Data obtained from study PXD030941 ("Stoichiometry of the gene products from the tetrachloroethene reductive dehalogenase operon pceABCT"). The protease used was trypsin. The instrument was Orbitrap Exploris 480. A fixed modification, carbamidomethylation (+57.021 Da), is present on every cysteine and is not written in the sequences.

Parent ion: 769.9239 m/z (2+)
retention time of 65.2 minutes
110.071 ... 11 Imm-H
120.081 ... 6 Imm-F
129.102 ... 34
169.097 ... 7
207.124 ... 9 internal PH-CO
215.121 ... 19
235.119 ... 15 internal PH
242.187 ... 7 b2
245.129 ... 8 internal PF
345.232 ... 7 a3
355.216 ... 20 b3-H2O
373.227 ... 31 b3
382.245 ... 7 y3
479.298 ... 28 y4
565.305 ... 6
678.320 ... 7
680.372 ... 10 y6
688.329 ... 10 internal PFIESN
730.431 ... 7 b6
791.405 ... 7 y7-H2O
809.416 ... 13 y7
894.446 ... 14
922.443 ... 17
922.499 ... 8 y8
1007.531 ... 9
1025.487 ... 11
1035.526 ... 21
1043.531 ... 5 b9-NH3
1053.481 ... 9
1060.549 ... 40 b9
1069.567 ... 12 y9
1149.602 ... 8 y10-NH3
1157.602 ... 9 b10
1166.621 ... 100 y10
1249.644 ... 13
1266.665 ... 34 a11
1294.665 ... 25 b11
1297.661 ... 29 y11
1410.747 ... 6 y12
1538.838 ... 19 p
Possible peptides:
1) KLMPFIESNPHLL, probability 0.99
Molecular formula: C72H115N17O18S; Precursor error: +0.4 ppm; Matched intensity: 75%; Order not fixed by the main ion series: S8-N9